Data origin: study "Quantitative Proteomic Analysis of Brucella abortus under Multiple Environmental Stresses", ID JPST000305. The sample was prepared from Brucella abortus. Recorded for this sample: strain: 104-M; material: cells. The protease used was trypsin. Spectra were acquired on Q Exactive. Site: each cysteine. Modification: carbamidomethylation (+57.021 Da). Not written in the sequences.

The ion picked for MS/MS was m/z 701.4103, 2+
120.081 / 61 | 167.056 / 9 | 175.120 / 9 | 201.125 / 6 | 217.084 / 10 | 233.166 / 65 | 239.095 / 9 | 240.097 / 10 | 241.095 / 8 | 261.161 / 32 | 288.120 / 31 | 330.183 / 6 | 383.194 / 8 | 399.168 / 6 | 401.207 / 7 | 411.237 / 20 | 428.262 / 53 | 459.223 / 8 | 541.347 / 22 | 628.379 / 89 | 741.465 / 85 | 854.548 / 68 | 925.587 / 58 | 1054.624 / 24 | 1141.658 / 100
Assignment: FLSEALLSLPGVR
Posterior probability: 0.99
Formula: C65H108N16O18; Calculated mass: 1400.8028 Da; Error: +2.3 ppm; Matched intensity: 94%; Cleavages seen: 9 of 12; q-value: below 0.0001; From protein: Lrp-2, leucine-responsive regulatory protein (lrp-2, Q57BU8); Position in protein: 122-134; Observed mass: 1400.806 Da; Order not fixed by the main ion series: F1-L2, P10-V12
Annotated peaks: immonium F = 120.08; y1+ = 175.12; internal LS = 201.13; internal SE = 217.08; a2+ = 233.17; b2+ = 261.16; internal SEA = 288.12; b3-H2O+ = 330.18; internal LSEA = 401.21; y4-NH3+ = 411.24; y4+ = 428.26; b4-H2O+ = 459.22; y5+ = 541.35; y6+ = 628.38; y7+ = 741.47; y8+ = 854.55; y9+ = 925.59; y10+ = 1054.62; y11+ = 1141.66